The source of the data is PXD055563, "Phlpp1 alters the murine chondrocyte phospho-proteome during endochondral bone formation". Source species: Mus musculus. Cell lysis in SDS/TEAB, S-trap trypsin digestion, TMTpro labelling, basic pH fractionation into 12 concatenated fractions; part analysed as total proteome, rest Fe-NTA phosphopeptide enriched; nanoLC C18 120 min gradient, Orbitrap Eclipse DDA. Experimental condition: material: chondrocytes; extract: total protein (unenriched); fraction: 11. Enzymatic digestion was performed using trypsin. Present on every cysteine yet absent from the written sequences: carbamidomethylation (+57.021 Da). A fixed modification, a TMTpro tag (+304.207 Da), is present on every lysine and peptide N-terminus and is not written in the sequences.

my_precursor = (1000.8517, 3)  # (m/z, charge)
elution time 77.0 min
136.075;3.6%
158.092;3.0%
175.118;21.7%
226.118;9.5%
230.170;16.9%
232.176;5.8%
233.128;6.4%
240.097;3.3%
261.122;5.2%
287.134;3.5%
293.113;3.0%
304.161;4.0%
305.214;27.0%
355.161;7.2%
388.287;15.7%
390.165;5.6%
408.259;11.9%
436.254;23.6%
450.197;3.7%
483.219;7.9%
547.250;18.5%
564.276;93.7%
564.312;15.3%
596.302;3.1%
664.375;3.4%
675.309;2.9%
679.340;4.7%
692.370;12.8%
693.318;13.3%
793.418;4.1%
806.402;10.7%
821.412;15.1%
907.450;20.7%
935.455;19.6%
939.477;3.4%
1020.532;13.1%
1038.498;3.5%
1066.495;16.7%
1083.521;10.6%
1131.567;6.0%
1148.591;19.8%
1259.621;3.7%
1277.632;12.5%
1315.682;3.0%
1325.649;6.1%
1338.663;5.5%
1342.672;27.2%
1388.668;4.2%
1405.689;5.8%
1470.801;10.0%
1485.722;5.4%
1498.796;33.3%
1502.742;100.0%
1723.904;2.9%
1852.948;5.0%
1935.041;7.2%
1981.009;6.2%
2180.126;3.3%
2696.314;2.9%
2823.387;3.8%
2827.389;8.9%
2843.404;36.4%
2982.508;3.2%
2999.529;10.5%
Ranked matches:
1. MQQENMKPQEQLTLEPYER (confidence 0.99)
PTMs: only the fixed ones; Formula: C117[13C]14H212N30[15N]4O41S2; Theoretical neutral mass: 2999.5342 Da; Bond coverage: 17 of 18; Protein match: rRNA 2'-O-methyltransferase fibrillarin (Fbl, P35550); Protein positions: 292-310; Neutral mass: 2999.533 Da; Order not fixed by the main ion series: P16-Y17
Fragment ions: y1 = 175.118 | y2 = 304.161 | y4 = 564.276 | y5 = 693.318 | y6 = 806.402 | y7 = 907.450 | y8 = 1020.532 | y9 = 1148.591 | y10 = 1277.632 | y11 = 1405.689 | y12 = 1502.742 | y13 = 1935.041 | y15 = 2180.126 | b1 = 436.254 | b2 = 564.312 | b3 = 692.370 | b4 = 821.412 | b5 = 935.455 | b6 = 1066.495 | b7 = 1498.796 | b9 = 1723.904 | b10 = 1852.948 | b11 = 1981.009 | y1-NH3 = 158.092 | y2-NH3 = 287.134 | y3-NH3 = 450.197 | y4-NH3 = 547.250 | y5-H2O = 675.309 | y9-NH3 = 1131.567 | y10-H2O = 1259.621 | y11-NH3 = 1388.668 | y12-NH3 = 1485.722 | a1 = 408.259 | a3 = 664.375 | a4 = 793.418 | a6 = 1038.498 | a7 = 1470.801 | internal-PQ = 226.118 | internal-PY-CO = 233.128 | internal-PY = 261.122 | internal-YE = 293.113 | internal-PQE = 355.161 | internal-EPY = 390.165 | internal-PQEQ = 483.219 | internal-PQEQL = 596.302 | immonium Y = 136.075 | whole tag = 305.214